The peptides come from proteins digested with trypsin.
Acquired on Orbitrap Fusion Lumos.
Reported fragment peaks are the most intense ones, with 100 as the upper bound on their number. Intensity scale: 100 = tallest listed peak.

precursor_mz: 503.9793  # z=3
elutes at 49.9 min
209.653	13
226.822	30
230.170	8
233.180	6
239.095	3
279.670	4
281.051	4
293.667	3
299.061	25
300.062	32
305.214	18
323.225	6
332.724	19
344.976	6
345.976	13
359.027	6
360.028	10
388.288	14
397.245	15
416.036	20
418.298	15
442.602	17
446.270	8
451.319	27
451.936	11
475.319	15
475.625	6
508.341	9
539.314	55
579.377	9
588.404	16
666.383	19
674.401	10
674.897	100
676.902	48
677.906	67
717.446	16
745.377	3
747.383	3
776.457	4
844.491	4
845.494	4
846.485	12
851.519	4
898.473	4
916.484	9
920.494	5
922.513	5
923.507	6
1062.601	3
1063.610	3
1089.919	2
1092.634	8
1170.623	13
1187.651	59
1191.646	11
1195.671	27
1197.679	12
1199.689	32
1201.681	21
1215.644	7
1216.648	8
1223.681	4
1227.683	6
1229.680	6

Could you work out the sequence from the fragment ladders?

Charge 3+ and m/z 503.9793 put the neutral mass of the precursor at 1508.916 Da.

Take a proton (1.007) as the start and read the b series from the N-terminus:
b1 418.298: +417.291 = L/I with the terminal +304.21
b2 475.319: +57.021 = G
b3 588.404: +113.085 = L/I
b4 717.446: +129.042 = E
b5 846.485: +129.039 = E
End of the b ladder to MH+ - H2O: 645.43 = unidentified residues

Putting the steps together: [TMTpro]-LGLEE{645.43}. This is not a full sequence. L = Leu or Ile.

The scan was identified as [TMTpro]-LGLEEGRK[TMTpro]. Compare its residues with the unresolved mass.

GRK[TMTpro] weighs 645.425, for the gap of 645.43.
The whole peptide comes to 1508.917 Da, against 1508.916 measured.

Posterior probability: 99%
Fragment assignments: 451.319 y1, 332.724 y3^2+, 305.214 intact tag, 717.446 b4, 588.404 b3, 475.319 b2, 397.245 y4^2+, 418.298 b1, 846.485 b5, 1092.634 y7, 776.457 y4-17